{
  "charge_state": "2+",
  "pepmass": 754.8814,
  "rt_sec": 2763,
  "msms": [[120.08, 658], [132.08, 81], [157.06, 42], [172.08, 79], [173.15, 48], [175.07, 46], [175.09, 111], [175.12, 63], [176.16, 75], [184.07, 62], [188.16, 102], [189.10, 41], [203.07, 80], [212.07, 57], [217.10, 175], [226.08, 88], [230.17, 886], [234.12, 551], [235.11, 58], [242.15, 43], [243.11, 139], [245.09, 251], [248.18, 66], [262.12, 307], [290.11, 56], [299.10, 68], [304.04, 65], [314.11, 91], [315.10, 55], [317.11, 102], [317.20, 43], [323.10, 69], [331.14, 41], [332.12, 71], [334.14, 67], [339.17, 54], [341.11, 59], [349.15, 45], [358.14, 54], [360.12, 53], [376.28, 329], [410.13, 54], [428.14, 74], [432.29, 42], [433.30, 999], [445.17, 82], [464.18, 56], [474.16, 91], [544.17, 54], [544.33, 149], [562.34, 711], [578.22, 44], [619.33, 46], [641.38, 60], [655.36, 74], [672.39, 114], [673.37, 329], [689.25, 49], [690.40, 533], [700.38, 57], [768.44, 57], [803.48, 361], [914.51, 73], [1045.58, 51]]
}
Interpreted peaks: {"F immonium": 120.08, "internal SD-CO": 175.07, "internal SD": 203.07, "internal FS-H2O": 217.10, "intact tag": 230.17, "a2+": 234.12, "internal FS": 235.11, "internal QL": 242.15, "internal NQ": 243.11, "b2-NH3+": 245.09, "b2+": 262.12, "internal SDN-H2O": 299.10, "internal SDN": 317.11, "b3-H2O+": 331.14, "b3-NH3+": 332.12, "b3+": 349.15, "internal DNQ": 358.14, "y1+": 376.28, "y2+": 433.30, "internal SDNQ": 445.17, "b4+": 464.18, "y3-H2O+": 544.33, "y3+": 562.34, "b5+": 578.22, "y4-H2O+": 672.39, "y4-NH3+": 673.37, "b6-NH3+": 689.25, "y4+": 690.40, "y5+": 803.48, "y6-NH3+": 914.51, "y7+": 1045.58}
Best candidate: NFSDNQLQEGK(tmt)
Estimated confidence: 99%
Molecular formula: C61[13C]4H102N17[15N]O23 | Theoretical neutral mass: 1507.7470 Da | Mass error: +0.8 ppm | Intensity explained: 78% | Bond coverage: 9 of 10 | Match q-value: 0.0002 | Precursor neutral mass: 1507.748 Da

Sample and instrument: Sample origin: Mus musculus. Experimental condition: material: liver. The sample was digested using trypsin. Source instrument: Q Exactive HF.